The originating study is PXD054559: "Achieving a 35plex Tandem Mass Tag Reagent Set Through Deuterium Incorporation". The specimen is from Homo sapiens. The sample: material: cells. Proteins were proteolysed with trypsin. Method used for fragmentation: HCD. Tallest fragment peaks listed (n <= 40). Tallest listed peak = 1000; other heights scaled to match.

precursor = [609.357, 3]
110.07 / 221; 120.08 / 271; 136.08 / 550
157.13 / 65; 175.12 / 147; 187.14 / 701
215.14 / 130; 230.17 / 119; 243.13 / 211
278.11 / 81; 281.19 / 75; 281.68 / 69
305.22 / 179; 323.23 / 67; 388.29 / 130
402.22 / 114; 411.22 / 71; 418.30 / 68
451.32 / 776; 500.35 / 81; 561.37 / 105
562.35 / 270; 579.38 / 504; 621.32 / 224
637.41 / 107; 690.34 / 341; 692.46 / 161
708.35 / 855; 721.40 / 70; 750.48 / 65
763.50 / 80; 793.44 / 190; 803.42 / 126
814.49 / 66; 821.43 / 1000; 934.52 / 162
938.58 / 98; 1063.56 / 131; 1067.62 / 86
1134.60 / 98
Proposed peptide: [+304.2071]-NSDSILEAIQK[+304.2071], 99%
Modifications: a TMTpro tag on the N-terminus and a TMTpro tag on K11; Calculated mass: 1825.0442 Da; Cleavages seen: 8 of 10; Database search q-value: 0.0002; Measured neutral mass: 1825.049 Da; Stretches of unproven order: N1-D3
Peak identities: int LE-CO (215.14), int LE (243.13), y2-NH3(2+) (281.68), tag ion (305.22), y1 (451.32), y2-H2O (561.37), y2-NH3 (562.35), y2 (579.38), b3 (621.32), b4-H2O (690.34), y3 (692.46), b4 (708.35), y4 (763.50), a5 (793.44), b5-H2O (803.42), b5 (821.43), b6 (934.52), b7 (1063.56), b8 (1134.60)